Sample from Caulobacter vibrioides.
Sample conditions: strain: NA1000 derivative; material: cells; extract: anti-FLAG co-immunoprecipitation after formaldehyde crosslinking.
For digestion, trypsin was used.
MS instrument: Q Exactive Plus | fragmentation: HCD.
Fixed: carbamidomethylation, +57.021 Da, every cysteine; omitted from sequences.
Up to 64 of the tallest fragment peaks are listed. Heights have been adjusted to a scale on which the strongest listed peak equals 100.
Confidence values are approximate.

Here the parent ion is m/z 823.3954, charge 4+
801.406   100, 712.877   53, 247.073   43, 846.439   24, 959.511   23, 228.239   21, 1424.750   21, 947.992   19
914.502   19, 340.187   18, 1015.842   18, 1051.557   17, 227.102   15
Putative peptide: DMGDDLIEAHGELPELMPYLHLPVQAGSDK (prob. 0.60)
Precursor neutral mass: 3289.552 Da
Peak identities:
227.102,internal PE
247.073,b2
340.187,internal ELP
712.877,y13 2+
801.406,y8
914.502,y9
947.992,y17 2+
1051.557,y10
1424.750,y13